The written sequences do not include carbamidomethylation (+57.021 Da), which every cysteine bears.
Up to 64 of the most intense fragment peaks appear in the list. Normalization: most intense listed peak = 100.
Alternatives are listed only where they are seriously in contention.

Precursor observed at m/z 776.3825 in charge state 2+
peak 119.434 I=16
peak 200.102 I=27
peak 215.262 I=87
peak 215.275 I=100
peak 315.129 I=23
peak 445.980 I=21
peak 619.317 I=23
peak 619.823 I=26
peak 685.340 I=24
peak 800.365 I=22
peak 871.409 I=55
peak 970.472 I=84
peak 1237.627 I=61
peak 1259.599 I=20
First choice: AQDPGIVADWQHSK
Match probability: 90%
Also possible: none in contention
Modifications: none
Chemical formula: C68H102N20O22
Explained intensity: 59%
Bonds covered: 6 of 13
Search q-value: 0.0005
Protein: Cytochrome c-552/4 domain-containing protein (NAMH_1280, B9L5N5)
Residues the ladder does not order: A1-Q2, P4-I6, W10-K14
Fragment assignments:
ion	m/z
y5	685.340
y6	800.365
y7	871.409
y8	970.472
y11	1237.627
y11++	619.317
b2	200.102
b3	315.129
y11++ M+1	619.823

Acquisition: Origin (species): Nautilia sp. PV-1. The protease used was trypsin. The data come from Q Exactive HF.